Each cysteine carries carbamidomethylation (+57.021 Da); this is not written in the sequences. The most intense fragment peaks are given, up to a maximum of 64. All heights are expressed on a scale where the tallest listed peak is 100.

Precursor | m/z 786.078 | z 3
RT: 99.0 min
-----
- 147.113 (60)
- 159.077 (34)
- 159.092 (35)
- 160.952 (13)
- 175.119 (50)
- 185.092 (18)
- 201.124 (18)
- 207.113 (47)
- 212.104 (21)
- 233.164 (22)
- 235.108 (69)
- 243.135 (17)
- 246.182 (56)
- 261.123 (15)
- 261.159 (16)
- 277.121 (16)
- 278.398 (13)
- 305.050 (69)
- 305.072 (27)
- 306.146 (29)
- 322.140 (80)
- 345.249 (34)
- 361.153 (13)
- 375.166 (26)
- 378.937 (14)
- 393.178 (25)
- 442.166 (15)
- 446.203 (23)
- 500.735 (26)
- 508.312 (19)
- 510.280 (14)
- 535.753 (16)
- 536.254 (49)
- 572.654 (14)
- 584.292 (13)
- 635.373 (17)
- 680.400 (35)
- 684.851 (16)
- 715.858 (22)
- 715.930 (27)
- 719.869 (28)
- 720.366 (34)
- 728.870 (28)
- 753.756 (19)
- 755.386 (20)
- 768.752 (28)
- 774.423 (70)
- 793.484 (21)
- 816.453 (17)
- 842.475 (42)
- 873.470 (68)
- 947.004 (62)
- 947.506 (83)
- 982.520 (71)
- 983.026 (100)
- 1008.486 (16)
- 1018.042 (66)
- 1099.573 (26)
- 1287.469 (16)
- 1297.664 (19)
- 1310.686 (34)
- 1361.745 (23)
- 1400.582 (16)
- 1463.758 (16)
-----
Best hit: SAYAAFNNRPPSTWLTAYVVK (prob. 0.99)
PTMs: none | Chemical formula: C110H162N28O30 | Calculated mass: 2355.2012 Da | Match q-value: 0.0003 | Protein's organism: Mus musculus
Ions assigned:
147.113  y1+
159.077  b2+
159.092  imm(W)
246.182  y2+
306.146  AYA internal
322.140  b3+
345.249  y3+
375.166  b4-H2O+
393.178  b4+
446.203  b5-H2O+
508.312  y4+
680.400  y6+
793.484  y7+
816.453  y14++
873.470  y15++
947.004  y16++
947.506  y16++ 13C
982.520  y17++
983.026  y17++ 13C
1018.042  y18++
1099.573  y19++
1361.745  y12+

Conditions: The sample was taken from Mus musculus. Sample details: material: cerebrospinal fluid. Enzyme used for proteolysis: trypsin. Fragmentation by HCD; spectra measured on Q Exactive HF.